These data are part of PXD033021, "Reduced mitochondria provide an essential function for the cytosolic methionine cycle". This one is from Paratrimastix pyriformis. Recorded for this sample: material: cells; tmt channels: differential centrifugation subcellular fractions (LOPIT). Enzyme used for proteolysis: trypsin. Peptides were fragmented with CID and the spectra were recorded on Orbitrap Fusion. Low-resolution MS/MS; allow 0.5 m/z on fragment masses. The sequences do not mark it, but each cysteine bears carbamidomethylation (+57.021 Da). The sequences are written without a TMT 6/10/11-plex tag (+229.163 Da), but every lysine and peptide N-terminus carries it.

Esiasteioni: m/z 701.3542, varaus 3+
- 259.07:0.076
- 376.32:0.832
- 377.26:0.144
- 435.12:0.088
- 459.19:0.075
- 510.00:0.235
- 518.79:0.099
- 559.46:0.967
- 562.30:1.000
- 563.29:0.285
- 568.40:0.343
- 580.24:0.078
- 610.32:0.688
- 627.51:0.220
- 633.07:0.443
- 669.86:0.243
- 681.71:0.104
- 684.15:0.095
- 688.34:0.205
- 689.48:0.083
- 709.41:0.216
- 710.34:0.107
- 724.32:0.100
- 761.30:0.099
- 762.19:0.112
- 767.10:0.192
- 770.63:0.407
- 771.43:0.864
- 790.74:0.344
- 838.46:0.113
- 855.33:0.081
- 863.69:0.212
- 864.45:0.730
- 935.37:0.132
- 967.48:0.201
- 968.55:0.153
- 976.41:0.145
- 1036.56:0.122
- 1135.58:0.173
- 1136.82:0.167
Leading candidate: NVCTCATVEEFWK [secure, 99%]
Mods: only the fixed ones | Elemental formula: C87[13C]8H146N20[15N]2O27S2 | Bonds covered: 7 of 12 | Measured neutral mass: 2101.041 Da | Order taken from the database: N1-A6
Fragment annotation:
376.32	y_1
377.26	y_1 isotope
459.19	b_6-H2O^2
510.00	b_7-H2O^2
518.79	b_7^2
559.46	b_8-H2O^2
562.30	y_2
563.29	y_2 isotope
568.40	b_8^2
633.07	b_9^2
688.34	b_10-H2O^2
709.41	y_3
710.34	y_3 isotope
770.63	b_11^2
838.46	y_4
935.37	b_6
967.48	y_5
968.55	y_5 isotope
1036.56	b_7
1135.58	b_8